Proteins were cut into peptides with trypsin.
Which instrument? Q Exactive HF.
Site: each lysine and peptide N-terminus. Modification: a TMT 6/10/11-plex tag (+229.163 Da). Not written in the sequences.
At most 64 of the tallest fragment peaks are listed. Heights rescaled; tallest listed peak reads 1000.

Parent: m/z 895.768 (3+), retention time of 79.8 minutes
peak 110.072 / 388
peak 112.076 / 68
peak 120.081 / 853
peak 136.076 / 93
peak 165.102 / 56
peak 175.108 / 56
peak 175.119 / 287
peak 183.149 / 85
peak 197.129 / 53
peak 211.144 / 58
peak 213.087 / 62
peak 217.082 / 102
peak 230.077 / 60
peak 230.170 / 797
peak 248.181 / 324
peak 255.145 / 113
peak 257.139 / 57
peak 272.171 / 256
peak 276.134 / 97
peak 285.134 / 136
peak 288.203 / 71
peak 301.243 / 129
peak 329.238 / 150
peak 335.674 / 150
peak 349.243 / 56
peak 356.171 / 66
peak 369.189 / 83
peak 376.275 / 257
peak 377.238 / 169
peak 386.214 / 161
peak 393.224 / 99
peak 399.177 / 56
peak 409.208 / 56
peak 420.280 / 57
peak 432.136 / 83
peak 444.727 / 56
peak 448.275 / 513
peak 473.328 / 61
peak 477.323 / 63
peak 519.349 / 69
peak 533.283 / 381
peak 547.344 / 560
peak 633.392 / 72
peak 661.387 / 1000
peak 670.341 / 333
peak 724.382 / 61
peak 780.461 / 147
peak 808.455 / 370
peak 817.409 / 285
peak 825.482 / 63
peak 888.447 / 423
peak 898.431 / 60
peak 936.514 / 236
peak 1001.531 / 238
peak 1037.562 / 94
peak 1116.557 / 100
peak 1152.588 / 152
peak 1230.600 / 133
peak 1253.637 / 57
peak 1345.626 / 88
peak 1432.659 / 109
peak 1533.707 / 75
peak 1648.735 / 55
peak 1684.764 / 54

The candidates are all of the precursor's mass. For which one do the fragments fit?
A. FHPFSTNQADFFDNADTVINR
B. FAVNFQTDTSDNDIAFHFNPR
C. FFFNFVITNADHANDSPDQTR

Option B, FAVNFQTDTSDNDIAFHFNPR. Matches (b and y ions) = 2 for A, 27 for B and 2 for C.

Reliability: very strong, 99%
Fragment assignments: y1 (175.119), y2 (272.171), y3 (386.214), y4 (533.283), y5 (670.341), y5^2 (335.674), y6 (817.409), y6^2 (409.208), y7 (888.447), y7^2 (444.727), y8 (1001.531), y9 (1116.557), y10 (1230.600), y11 (1345.626), y12 (1432.659), y13 (1533.707), y14 (1648.735), b1 (377.238), b2 (448.275), b3 (547.344), b4 (661.387), b5 (808.455), b6 (936.514), b7 (1037.562), b8 (1152.588), b9 (1253.637), b13 (1684.764), y2-NH3 (255.145), y3-NH3 (369.189), a1 (349.243), a2 (420.280), a3 (519.349), a4 (633.392), a5 (780.461), int(TD) (217.082), int(DN) (230.077), int(FH-CO) (257.139), int(FQ) (276.134), int(FH) (285.134), int(AFH) (356.171), int(HFN) (399.177), int(SDND) (432.136), immonium H (110.072), immonium F (120.081), tag ion (230.170)